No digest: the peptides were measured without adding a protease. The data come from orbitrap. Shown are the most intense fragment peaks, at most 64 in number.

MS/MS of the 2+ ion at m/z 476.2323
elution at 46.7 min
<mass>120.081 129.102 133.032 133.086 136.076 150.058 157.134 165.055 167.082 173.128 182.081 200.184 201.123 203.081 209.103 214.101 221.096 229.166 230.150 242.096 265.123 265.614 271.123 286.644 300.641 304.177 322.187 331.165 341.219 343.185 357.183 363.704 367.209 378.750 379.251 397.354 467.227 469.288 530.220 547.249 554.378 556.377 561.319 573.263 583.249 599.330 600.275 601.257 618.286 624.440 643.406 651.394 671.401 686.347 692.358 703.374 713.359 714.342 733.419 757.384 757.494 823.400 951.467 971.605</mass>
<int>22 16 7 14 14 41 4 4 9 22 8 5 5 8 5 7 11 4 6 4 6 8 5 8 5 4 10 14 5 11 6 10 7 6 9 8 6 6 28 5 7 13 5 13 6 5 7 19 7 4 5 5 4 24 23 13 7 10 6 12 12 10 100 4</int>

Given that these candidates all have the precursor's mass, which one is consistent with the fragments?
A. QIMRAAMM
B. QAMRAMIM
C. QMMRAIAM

Answer: C (QMMRAIAM).

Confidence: 99%
Labelled peaks: 150.06 is y1; 221.10 is y2; 561.32 is y5; 692.36 is y6; 823.40 is y7; 547.25 is b4; 618.29 is b5; 242.10 is b2-H2O; 530.22 is b4-NH3; 265.12 is b4-H2O(2+); 265.61 is b4-NH3(2+); 600.28 is b5-H2O; 601.26 is b5-NH3; 300.64 is b5-H2O(2+); 713.36 is b6-H2O; 714.34 is b6-NH3; 357.18 is b6-H2O(2+); 467.23 is precursor-H2O(2+)